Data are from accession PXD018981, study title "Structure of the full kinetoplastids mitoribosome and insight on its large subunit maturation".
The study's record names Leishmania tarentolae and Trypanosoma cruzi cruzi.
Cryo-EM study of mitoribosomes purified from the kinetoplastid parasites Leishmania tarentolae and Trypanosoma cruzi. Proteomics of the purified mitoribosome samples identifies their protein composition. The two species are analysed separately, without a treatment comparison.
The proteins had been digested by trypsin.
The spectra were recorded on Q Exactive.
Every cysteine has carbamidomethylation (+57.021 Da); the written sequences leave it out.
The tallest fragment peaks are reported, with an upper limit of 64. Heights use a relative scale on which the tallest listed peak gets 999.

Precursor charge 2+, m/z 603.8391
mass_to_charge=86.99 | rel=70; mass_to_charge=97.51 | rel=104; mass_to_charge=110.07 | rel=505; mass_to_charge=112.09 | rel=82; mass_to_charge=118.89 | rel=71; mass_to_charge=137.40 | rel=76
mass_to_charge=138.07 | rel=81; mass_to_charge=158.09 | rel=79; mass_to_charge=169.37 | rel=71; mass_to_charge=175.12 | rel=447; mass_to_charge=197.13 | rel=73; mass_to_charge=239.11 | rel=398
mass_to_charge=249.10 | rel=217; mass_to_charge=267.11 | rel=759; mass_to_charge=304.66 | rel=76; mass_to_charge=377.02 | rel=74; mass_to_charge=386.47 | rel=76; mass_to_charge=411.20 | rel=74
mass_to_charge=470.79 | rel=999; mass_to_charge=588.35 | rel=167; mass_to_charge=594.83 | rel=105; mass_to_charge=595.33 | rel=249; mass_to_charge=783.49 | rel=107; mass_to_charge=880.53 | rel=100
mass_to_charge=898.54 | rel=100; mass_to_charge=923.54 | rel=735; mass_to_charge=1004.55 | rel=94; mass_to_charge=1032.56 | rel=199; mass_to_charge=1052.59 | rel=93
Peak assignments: 175.12: y1 +R | 588.35: y5 | 470.79: y8^2 +PVR | 267.11: b2 +HE | 1032.56: b9 | 158.09: y1-NH3 | 923.54: y8-NH3 | 1052.59: y9-NH3 | 249.10: b2-H2O | 239.11: a2 | 594.83: p-H2O^2 | 595.33: p-NH3^2 | 110.07: imm. H | 112.09: imm. R-NH3
Likeliest peptide: HEPVRATLQR (prob. 90%)
Modifications: none
Elemental formula: C51H87N19O15
Theoretical neutral mass: 1205.6629 Da
Error: +0.6 ppm
Intensity explained: 80%
Protein: Trans-sialidase (C3747_268g35, A0A2V2VFM9)
Measured neutral mass: 1205.664 Da
Order not fixed by the main ion series: H1-E2, P3-R5, A6-Q9